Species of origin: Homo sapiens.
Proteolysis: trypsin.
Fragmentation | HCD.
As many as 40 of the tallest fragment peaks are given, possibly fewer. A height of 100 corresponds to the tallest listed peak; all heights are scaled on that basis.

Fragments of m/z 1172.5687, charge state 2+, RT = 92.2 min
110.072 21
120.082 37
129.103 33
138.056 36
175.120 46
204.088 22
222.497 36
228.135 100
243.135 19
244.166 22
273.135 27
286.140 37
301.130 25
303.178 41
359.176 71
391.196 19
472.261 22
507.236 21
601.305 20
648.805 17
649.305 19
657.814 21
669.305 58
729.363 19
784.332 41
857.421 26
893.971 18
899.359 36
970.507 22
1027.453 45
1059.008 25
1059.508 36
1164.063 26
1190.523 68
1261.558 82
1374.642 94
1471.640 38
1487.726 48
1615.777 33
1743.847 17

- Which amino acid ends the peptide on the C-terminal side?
  Arginine (R)

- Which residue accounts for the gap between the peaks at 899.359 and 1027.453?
  Observed difference: 128.094. Matching residue: lysine (K). Residue mass: 128.095.

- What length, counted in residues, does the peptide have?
  The peptide is 19 residues long.

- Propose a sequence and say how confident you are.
  * VQMLEQQILAYKDDFMSER (99%)

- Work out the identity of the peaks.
  imm F at 120.08, y1 at 175.12, b2 at 228.14, int LE at 243.14, b3 at 359.18, y3 at 391.20, b4 at 472.26, b5 at 601.31, y5 at 669.31, b6 at 729.36, y6 at 784.33, b7 at 857.42, y7 at 899.36, b8 at 970.51, y8 at 1027.45, y17++ at 1059.01, y17++ isotope at 1059.51, precursor-NH3++ at 1164.06, y9 at 1190.52, y10 at 1261.56, y11 at 1374.64, y12 at 1487.73, y13 at 1615.78, y14 at 1743.85

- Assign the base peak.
  You are looking at b2 at m/z 228.135, which corresponds to the first 2 residues (VQ), charge 1+.

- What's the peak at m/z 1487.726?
  The m/z 1487.726 peak is y12, meaning the last 12 residues (ILAYKDDFMSER), charge 1+.